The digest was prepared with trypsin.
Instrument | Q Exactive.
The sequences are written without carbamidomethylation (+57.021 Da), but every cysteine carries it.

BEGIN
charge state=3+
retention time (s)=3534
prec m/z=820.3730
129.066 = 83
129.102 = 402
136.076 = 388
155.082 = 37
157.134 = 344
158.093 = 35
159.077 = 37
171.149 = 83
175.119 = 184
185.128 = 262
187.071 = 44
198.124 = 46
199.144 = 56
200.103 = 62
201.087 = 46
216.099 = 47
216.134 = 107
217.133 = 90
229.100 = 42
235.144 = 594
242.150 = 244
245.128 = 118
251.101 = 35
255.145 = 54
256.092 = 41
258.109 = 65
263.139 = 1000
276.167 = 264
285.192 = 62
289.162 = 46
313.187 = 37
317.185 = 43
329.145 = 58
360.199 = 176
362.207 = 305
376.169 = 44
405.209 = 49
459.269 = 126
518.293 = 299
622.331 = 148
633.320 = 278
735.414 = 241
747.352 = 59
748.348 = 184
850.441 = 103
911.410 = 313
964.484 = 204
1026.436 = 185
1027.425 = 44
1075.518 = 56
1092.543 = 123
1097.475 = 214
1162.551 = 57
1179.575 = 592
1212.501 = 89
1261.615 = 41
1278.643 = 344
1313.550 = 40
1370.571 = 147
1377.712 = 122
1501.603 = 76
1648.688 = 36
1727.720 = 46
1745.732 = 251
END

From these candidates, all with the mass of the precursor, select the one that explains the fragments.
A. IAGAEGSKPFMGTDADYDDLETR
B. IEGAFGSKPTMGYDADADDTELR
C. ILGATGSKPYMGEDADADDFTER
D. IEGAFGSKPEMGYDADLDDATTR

(A)
Ion types: b and y; matched: 18 for A, 4 for B, 2 for C and 2 for D.

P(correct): 0.99
Fragment matches: [(136.076, "imm Y"), (157.134, "a(2)"), (911.410, "y(7)"), (518.293, "y(4)"), (633.320, "y(5)"), (276.167, "y(2)"), (185.128, "b(2)"), (1745.732, "y(15)"), (242.150, "b(3)"), (1097.475, "y(9)"), (1026.436, "y(8)"), (748.348, "y(6)"), (175.119, "y(1)"), (1370.571, "y(12)"), (1212.501, "y(10)"), (1501.603, "y(13)"), (258.109, "internal GAE"), (285.192, "a(4)"), (200.103, "internal AGA"), (329.145, "internal AGAE"), (405.209, "y(3)"), (1727.720, "y(15)-H2O"), (376.169, "internal PFM"), (1313.550, "y(11)"), (313.187, "b(4)"), (1648.688, "y(14)"), (158.093, "y(1)-NH3")]
Likely co-fragmented peptide: VYVVSQNDLYVANR/2 at m/z 820.42, with b(2) 263.139, y(2) 289.162, y(3) 360.199, b(3) 362.207, y(4) 459.269, y(5) 622.331, y(6) 735.414, y(7) 850.441, y(8) 964.484, y(9) 1092.543, y(10) 1179.575, y(11) 1278.643, y(12) 1377.712